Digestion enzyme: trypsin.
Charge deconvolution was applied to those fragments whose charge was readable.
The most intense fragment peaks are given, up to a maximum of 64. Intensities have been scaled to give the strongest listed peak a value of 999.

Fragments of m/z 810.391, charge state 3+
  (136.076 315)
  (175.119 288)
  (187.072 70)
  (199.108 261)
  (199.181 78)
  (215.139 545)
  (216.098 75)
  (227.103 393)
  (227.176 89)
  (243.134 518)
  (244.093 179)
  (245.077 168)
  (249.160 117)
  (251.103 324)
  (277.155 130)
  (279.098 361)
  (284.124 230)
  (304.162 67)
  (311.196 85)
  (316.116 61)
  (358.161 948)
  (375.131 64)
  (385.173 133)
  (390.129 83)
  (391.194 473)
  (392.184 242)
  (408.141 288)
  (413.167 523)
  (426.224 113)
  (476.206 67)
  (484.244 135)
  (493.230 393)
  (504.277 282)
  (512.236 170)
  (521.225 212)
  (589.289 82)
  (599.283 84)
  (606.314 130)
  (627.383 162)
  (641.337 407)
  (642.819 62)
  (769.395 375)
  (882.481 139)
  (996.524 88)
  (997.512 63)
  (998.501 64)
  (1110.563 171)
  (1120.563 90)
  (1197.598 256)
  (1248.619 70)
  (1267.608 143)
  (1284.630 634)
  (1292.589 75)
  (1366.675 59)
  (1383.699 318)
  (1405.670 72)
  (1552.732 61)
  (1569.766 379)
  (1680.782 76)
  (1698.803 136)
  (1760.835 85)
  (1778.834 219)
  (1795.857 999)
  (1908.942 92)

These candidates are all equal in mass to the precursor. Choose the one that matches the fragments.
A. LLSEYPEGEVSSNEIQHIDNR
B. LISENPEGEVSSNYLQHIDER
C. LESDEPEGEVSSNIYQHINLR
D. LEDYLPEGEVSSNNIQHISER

D.

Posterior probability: 99%
Marked peaks: 175.119 [y1]; 304.162 [y2]; 391.194 [y3]; 504.277 [y4]; 641.337 [y5]; 769.395 [y6]; 882.481 [y7]; 996.524 [y8]; 1110.563 [y9]; 1197.598 [y10]; 1284.630 [y11]; 642.819 [y11 2+]; 1383.699 [y12]; 1569.766 [y14]; 1698.803 [y15]; 1795.857 [y16]; 1908.942 [y17]; 243.134 [b2]; 358.161 [b3]; 521.225 [b4]; 1267.608 [y11-NH3]; 1366.675 [y12-NH3]; 1552.732 [y14-NH3]; 1680.782 [y15-H2O]; 1778.834 [y16-NH3]; 215.139 [a2]; 493.230 [a4]; 187.072 [internal EG]; 199.108 [internal PE-CO]; 227.103 [internal PE]; 245.077 [internal ED]; 249.160 [internal YL-CO]; 251.103 [internal DY-CO]; 277.155 [internal YL]; 279.098 [internal DY]; 284.124 [internal PEG]; 316.116 [internal EGE]; 390.129 [internal EDY-H2O]; 392.184 [internal DYL]; 408.141 [internal EDY]; 413.167 [internal PEGE]; 512.236 [internal PEGEV]; 136.076 [immonium Y]